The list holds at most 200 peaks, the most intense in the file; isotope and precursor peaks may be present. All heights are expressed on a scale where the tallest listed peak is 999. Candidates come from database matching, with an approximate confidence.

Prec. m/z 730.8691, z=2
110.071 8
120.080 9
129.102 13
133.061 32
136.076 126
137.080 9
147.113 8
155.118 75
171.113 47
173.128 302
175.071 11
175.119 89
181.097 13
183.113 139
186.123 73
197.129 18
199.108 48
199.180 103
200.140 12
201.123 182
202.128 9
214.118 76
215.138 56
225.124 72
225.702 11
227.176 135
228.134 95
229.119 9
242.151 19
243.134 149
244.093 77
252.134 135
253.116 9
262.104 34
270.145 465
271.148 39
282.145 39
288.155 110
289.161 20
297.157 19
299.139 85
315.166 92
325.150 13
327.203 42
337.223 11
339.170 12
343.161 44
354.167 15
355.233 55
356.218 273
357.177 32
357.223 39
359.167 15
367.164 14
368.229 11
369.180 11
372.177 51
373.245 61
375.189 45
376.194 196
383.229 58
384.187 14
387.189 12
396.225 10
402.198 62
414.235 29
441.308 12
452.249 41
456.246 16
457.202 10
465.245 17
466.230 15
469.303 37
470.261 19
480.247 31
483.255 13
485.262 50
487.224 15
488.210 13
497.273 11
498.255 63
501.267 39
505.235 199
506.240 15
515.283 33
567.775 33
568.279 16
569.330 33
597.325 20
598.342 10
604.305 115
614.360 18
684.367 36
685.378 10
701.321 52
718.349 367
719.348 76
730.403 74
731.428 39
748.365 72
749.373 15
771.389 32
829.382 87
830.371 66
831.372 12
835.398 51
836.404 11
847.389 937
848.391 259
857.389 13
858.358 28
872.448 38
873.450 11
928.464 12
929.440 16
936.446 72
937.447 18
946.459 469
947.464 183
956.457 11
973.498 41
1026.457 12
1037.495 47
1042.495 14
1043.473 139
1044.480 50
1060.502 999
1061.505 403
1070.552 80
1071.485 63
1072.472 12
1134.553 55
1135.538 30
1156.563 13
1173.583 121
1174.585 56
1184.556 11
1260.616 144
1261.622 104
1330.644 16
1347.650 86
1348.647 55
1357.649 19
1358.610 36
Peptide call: LSSINVENVESNR
Probability correct: 0.99
PTMs: none | Molecular formula: C59H101N19O24 | Intensity explained: 70% | Bond coverage: 11 of 12 | Order not shown by the fragments: S11-N12
Peak assignments: {"1060.502": "y9", "847.389": "y7", "946.459": "y8", "270.145": "b3-H2O", "1061.505": "y9 M+1", "718.349": "y6", "173.128": "a2", "848.391": "y7 M+1", "505.235": "y4", "376.194": "y3", "947.464": "y8 M+1", "201.123": "b2", "1260.616": "y11", "183.113": "b2-H2O", "1043.473": "y9-NH3", "1173.583": "y10", "604.305": "y5", "288.155": "b3", "1261.622": "y11 M+1", "228.134": "internal-IN", "315.166": "internal-SIN", "175.119": "y1", "829.382": "y7-H2O", "1347.650": "y12", "244.093": "internal-EN", "719.348": "y6 M+1", "214.118": "internal-NV", "186.123": "internal-NV-CO", "830.371": "y7-NH3", "498.255": "b5-NH3", "402.198": "internal-SSIN", "383.229": "b4-H2O", "1174.585": "y10 M+1", "1348.647": "y12 M+1", "701.321": "y6-NH3", "1044.480": "y9-NH3 M+1", "343.161": "internal-NVE", "327.203": "internal-INV", "271.148": "b3-H2O M+1", "515.283": "b5", "414.235": "internal-SINV", "289.161": "b3 M+1", "597.325": "b6-NH3", "297.157": "internal-SIN-H2O", "456.246": "internal-INVE", "929.440": "y8-NH3", "487.224": "y4-H2O", "359.167": "y3-NH3", "506.240": "y4 M+1", "1042.495": "y9-H2O", "1156.563": "y10-NH3", "488.210": "y4-NH3", "325.150": "internal-NVE-H2O", "200.140": "internal-IN-CO", "831.372": "y7-NH3 M+1", "175.071": "internal-SS", "497.273": "b5-H2O", "457.202": "internal-NVEN", "202.128": "b2 M+1", "229.119": "internal-VE"}

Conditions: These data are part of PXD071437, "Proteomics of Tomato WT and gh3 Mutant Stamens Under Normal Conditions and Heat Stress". Sample species: Solanum lycopersicum. Conditions of this sample: strain: Micro-Tom; material: stamens from 10 mm floral buds. Protease for the digest: trypsin. The data come from Q Exactive.